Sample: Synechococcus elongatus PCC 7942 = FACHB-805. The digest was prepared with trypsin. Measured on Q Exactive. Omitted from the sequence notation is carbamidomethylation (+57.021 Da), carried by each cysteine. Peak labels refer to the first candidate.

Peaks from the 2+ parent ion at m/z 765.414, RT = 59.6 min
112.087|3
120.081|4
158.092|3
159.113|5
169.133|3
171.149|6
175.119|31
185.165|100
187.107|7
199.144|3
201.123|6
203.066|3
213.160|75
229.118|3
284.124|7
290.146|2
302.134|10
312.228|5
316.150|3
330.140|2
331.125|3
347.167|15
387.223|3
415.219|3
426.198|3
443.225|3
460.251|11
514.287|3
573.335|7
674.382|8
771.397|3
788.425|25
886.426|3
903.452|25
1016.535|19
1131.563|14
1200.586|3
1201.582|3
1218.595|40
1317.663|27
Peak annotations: immonium R-NH3 = 112.087, y1-NH3 = 158.092, internal VS-CO = 159.113, internal VV-CO = 171.149, y1 = 175.119, a2 = 185.165, internal VS = 187.107, internal VV = 199.144, internal DI-CO = 201.123, internal SD = 203.066, b2 = 213.160, internal DI = 229.118, internal VSD-H2O = 284.124, y2 = 290.146, internal VSD = 302.134, b3 = 312.228, internal SDI = 316.150, y3-NH3 = 330.140, internal DNT = 331.125, y3 = 347.167, internal VSDI = 415.219, y4-NH3 = 443.225, y4 = 460.251, b5 = 514.287, y5 = 573.335, y6 = 674.382, y7-NH3 = 771.397, y7 = 788.425, y8-NH3 = 886.426, y8 = 903.452, y9 = 1016.535, y10 = 1131.563, y11-H2O = 1200.586, y11-H2O iso1 = 1201.582, y11 = 1218.595, y12 = 1317.663
ID: LVVSDIDNTLLGDR
Estimated probability: 0.99
Molecular formula: C65H112N18O24
Monoisotopic mass: 1528.8097 Da
Organism: Synechococcus elongatus
Order taken from the database: L1-V2